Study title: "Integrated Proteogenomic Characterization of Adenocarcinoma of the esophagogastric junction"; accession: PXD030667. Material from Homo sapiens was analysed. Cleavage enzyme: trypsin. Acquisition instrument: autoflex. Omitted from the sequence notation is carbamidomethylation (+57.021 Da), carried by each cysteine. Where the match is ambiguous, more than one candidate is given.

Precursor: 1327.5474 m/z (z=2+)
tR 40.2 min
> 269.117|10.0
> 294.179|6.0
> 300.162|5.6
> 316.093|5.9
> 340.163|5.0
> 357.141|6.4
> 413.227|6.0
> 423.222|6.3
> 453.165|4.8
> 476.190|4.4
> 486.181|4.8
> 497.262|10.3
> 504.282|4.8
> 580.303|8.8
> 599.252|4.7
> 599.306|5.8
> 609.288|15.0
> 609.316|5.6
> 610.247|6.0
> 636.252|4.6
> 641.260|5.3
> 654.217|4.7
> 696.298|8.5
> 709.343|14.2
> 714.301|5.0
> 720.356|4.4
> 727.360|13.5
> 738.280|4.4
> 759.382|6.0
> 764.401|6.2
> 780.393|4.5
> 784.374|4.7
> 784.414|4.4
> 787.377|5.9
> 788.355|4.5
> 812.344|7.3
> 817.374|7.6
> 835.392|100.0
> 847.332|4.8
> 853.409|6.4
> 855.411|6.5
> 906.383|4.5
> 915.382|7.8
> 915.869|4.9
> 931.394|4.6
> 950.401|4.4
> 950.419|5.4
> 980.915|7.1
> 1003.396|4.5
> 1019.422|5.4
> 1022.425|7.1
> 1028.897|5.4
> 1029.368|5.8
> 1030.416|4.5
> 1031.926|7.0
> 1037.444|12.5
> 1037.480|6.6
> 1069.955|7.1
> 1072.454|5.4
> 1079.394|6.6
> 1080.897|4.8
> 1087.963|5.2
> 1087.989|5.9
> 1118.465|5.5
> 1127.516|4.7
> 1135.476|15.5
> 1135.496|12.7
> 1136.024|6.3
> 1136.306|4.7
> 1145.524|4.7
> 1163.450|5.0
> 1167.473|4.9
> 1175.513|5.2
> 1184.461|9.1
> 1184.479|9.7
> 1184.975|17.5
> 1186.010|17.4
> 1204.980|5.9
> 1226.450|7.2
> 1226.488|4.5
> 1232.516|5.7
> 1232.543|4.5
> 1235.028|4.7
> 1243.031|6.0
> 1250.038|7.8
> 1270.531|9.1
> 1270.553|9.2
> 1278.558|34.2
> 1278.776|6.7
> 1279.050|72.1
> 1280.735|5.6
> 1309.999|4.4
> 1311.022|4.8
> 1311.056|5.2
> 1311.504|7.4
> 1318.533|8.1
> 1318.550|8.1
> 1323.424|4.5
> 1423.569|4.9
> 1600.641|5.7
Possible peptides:
1. GQTPLTEGS[+79.9663]EDLDGHSDPEESFAR | more likely than not, 80%
2. GQTPLTEGSEDLDGHS[+79.9663]DPEESFAR | less likely, 20%
The doubt is over which residue is modified.
Protein: Reticulophagy regulator 3 (RETREG3, Q86VR2)
Residues: 305-328
Matched peaks (first sequence): 609.288 -> y5+, 835.392 -> y7+, 950.419 -> y8+, 1037.444 -> y9+, 1028.897 -> y18++, 1184.479 -> y21++, 1235.028 -> y22++, 497.262 -> b5+, 727.360 -> b7+, 784.374 -> b8+, 1423.569 -> b13+, 1204.980 -> b22++, 817.374 -> y7-H2O+, 915.382 -> y17-H3PO4++, 1030.416 -> y19-H3PO4++, 1135.496 -> y21-H3PO4++, 1186.010 -> y22-H3PO4++, 1226.488 -> y22-NH3++, 1250.038 -> y23-H3PO4++, 580.303 -> b6-H2O+, 709.343 -> b7-H2O+, 853.409 -> b9-H3PO4+, 1600.641 -> b15-NH3+, 1079.394 -> b20-NH3++, 1278.558 -> prec-H3PO4++, 1318.550 -> prec-H2O++, 1184.975 -> y21++ iso1, 1279.050 -> prec-H3PO4++ iso1